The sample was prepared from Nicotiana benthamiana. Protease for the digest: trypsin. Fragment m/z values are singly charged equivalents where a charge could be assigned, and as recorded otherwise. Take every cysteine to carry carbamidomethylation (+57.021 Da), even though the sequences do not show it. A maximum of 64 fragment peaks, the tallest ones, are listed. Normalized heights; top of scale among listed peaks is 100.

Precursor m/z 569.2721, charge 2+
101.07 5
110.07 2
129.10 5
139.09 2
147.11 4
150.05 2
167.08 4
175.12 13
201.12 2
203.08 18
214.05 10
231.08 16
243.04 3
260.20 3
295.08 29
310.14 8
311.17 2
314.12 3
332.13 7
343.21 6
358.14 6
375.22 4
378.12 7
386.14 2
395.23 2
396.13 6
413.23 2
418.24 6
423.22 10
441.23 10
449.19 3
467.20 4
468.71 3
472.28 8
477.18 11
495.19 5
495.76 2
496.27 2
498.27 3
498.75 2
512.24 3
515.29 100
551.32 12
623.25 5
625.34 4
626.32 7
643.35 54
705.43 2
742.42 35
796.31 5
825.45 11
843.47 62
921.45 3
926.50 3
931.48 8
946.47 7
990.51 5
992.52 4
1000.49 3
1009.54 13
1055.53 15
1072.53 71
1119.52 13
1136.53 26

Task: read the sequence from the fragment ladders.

The precursor ion at m/z 569.2721 carries charge 2+, so its neutral mass is 1136.530 Da.

y series, C-terminal end first, starting from the mass of water plus a proton (19.018):
y1 175.12: +156.10 = R
y? 418.24: +243.12 = a mass that would fit D + K, or G + W, or R + S
y? 515.29: +97.05 = P
y? 643.35: +128.06 = Q
y? 742.42: +99.07 = V
y? 843.47: +101.05 = T
y? 990.51: +147.04 = M(+15.99)
Gap between the last y ion and the whole peptide (MH+): 147.03 = M(+15.99)

b series, read from the N-terminus, beginning at a proton (1.007):
b2 295.08: +294.07 = a gap consistent with M(+15.99) + M(+15.99)
b3 396.13: +101.05 = T
b4 495.19: +99.06 = V
b5 623.25: +128.06 = Q

From these steps alone: M[Oxidation]M[Oxidation]TVQP<243.12>R.

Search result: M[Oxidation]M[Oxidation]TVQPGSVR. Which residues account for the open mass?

243.12 = GSV (calculated 243.122)
The whole peptide comes to 1136.532 Da, against 1136.530 measured.

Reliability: very high
Fragment annotation: y1 +R (175.12), y4 +GSV (418.24), y5 +P (515.29), y6 +Q (643.35), y7 +V (742.42), y8 +T (843.47), y9 +M[Oxidation] (990.51), y9^2+ (495.76), b2 +M[Oxidation]M[Oxidation] (295.08), b3 +T (396.13), b4 +V (495.19), b5 +Q (623.25), y3-H2O (343.21), y5-NH3 (498.27), y6-H2O (625.34), y6-NH3 (626.32), y8-H2O (825.45), y8-H2O^2+ (413.23), y9-CH4SO (926.50), b2-CH4SO (231.08), b3-CH4SO (332.13), b3-H2O (378.12), b4-H2O (477.18), a4 (467.20), internal TV (201.12), imm(Q) (101.07)